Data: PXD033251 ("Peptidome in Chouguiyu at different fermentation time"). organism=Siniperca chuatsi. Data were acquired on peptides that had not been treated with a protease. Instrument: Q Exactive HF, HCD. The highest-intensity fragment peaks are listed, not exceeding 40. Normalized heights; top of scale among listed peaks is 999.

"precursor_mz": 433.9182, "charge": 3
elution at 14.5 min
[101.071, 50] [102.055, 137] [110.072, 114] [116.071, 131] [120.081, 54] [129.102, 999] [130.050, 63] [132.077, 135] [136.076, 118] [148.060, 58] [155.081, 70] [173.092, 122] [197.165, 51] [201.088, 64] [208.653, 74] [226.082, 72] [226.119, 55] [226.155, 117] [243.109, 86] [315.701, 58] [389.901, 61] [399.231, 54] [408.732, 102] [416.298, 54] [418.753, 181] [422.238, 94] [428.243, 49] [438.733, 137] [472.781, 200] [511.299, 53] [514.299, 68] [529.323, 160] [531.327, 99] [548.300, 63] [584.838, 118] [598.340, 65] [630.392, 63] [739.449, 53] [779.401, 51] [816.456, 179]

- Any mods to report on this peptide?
  None.

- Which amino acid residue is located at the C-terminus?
  L/I (leucine or isoleucine).

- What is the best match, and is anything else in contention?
  * NQIKGEVDRKL	99%

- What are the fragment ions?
  101.07 = immonium Q, 102.06 = immonium E, 208.65 = y(3)^2+, 226.08 = b(2)-17, 243.11 = b(2), 315.70 = y(5)^2+, 408.73 = y(7)^2+, 416.30 = y(3), 428.24 = parent-17^3+, 472.78 = y(8)^2+, 514.30 = y(4)-17, 529.32 = y(9)^2+, 531.33 = y(4), 584.84 = y(10)-17^2+, 630.39 = y(5), 816.46 = y(7)